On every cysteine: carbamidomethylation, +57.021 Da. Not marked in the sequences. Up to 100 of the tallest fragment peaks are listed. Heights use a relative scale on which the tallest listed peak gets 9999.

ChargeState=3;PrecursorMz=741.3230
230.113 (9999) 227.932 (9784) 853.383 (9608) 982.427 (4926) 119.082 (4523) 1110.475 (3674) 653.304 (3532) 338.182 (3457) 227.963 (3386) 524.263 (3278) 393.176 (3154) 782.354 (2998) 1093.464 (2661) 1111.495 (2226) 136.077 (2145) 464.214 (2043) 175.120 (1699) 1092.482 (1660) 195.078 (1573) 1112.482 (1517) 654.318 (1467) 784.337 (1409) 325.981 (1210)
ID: TQYAAAASSNM(ox)QEAEEWYR
Conf.: 0.99
Lower-ranked matches: none
Precursor error: +4.0 ppm; Bond coverage: 11 of 18; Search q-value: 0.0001; Residues the ladder does not order: T1-Q2, A5-M11
Explained peaks: b2 = 230.113 | y6 = 853.383 | y7 = 982.427 | y8 = 1110.475 | y4 = 653.304 | y2 = 338.182 | y3 = 524.263 | b3 = 393.176 | y5 = 782.354 | y8-NH3 = 1093.464 | Imm-Y = 136.077 | b4 = 464.214 | y1 = 175.120 | y8-H2O = 1092.482

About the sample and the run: Species in the dataset: Mus musculus and Heterocephalus glaber. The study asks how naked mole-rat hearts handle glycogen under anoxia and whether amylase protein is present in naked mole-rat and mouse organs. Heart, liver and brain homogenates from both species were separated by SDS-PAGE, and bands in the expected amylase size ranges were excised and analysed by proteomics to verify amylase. Sample details: extract: in-gel tryptic digest. Peptides were generated by digestion with trypsin. Instrument used: Orbitrap Exploris 480. Fragmentation used: HCD.